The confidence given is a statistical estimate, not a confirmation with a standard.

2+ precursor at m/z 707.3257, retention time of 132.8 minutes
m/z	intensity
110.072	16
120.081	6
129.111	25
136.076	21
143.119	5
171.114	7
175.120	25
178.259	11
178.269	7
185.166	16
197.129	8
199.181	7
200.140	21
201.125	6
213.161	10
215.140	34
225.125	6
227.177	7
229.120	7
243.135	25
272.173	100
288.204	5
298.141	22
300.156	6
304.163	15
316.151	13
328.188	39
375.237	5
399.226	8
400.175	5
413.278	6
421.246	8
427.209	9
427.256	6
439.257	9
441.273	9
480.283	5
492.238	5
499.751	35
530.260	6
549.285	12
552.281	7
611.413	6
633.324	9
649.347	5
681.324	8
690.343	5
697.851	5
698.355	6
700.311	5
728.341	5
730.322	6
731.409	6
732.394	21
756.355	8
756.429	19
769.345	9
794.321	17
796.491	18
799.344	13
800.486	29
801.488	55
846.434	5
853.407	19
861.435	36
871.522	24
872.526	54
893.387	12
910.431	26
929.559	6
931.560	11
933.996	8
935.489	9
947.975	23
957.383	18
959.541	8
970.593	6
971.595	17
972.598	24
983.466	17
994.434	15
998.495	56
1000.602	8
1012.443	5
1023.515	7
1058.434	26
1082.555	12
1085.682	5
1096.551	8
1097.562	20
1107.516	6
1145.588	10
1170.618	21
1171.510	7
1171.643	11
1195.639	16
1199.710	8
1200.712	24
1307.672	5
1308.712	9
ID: ELLTYMM(ox)EDPR
Certainty: 60%
Close rivals: ELLTYM(ox)MEDPR, probability 40%
The doubt is over which residue is modified.
Source protein: Phosphate-specific transport system accessory protein PhoU (phoU, Q2KCV4) | Protein positions: 171-181 | Taxon: Rhizobium etli | Precursor neutral mass: 1412.637 Da
Matched peaks for the first candidate: {"272.173": "y2", "215.140": "a2", "1058.434": "y8", "243.135": "b2", "175.120": "y1", "136.076": "imm(Y)", "957.383": "y7", "794.321": "y6", "994.434": "y8-CH4SO", "893.387": "y7-CH4SO", "439.257": "b4-H2O", "1171.510": "y9", "730.322": "y6-CH4SO", "1107.516": "y9-CH4SO", "225.125": "b2-H2O"}

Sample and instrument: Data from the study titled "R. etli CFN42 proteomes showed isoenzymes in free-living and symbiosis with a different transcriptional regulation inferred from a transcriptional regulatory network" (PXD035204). Taxon: Rhizobium etli CFN 42. The sample: strain: CFN42; material: bacteroids from root nodules; setting: symbiosis with Phaseolus vulgaris; time: 18 days post-inoculation. The protease here was trypsin. The spectra come from LTQ, and fragmentation was by HCD.